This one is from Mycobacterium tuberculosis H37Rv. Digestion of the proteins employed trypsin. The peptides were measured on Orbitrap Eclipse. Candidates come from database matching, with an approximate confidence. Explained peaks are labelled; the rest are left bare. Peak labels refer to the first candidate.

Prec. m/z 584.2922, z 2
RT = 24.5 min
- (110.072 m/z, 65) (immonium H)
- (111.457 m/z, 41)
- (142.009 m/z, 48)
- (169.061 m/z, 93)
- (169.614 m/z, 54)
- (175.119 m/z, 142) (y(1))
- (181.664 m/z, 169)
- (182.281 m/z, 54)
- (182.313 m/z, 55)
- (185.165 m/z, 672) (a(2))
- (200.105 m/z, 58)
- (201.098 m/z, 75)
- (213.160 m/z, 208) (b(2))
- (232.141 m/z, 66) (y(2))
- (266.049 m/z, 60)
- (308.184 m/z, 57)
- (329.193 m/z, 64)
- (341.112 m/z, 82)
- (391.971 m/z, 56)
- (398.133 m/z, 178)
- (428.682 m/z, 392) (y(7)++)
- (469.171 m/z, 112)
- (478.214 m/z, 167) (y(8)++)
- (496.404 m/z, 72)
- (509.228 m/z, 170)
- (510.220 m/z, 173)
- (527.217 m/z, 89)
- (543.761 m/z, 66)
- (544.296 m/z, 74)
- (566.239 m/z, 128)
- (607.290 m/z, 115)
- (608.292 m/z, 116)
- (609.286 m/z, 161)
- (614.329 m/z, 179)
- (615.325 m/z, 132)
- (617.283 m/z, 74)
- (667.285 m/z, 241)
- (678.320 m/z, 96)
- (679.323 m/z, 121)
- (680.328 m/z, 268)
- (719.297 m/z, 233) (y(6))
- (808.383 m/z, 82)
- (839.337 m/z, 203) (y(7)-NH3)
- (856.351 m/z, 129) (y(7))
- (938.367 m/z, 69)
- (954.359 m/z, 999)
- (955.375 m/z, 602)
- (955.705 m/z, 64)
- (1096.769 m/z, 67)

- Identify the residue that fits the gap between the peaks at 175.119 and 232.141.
  The difference is 57.022, which corresponds to glycine (G), residue mass 57.021.

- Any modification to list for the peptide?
  No reportable modification.

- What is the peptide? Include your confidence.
  VIVHEDENGR - secure

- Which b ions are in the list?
  b2.

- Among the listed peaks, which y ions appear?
  y1, y2, y6, y7 and y8.

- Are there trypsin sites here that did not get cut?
  None present.

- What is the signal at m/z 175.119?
  Identity of m/z 175.119: y(1) - the last residue (R), charge 1+.